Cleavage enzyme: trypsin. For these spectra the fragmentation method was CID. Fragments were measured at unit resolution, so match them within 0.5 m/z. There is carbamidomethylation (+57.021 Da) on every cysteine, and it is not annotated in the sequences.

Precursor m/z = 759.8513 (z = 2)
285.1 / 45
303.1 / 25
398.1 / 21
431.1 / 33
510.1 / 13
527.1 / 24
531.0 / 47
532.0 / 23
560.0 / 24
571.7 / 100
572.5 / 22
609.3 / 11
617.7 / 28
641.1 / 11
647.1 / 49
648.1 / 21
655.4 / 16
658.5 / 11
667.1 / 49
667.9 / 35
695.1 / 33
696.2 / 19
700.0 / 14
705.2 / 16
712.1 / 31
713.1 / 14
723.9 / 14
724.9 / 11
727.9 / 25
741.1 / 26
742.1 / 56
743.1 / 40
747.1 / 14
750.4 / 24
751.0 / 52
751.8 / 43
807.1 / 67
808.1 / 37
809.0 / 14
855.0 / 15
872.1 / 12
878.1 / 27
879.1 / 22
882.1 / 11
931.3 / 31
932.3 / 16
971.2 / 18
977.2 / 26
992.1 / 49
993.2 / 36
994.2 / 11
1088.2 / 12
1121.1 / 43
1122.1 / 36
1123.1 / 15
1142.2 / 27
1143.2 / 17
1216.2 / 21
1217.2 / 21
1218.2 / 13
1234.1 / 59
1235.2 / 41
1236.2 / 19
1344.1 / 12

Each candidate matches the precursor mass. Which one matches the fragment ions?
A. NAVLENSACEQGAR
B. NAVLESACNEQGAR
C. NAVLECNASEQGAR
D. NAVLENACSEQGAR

(D)
Matched b and y ion counts: 17 for A, 14 for B, 16 for C and 20 for D.

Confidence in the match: 0.99
Labelled peaks: b3 (285.1), y3 (303.1), b4 (398.1), y4 (431.1), b5-NH3 (510.1), b5 (527.1), y5 (560.0), y11++ (617.7), b6 (641.1), y6 (647.1), y6 isotope (648.1), y12++ (667.1), b7 (712.1), b7 isotope (713.1), parent-H2O++ (751.0), y7 (807.1), y7 isotope (808.1), b8-NH3 (855.0), b8 (872.1), y8 (878.1), y9 (992.1), y9 isotope (993.2), b10 (1088.2), y10 (1121.1), y10 isotope (1122.1), b11 (1216.2), y11 (1234.1), y11 isotope (1235.2)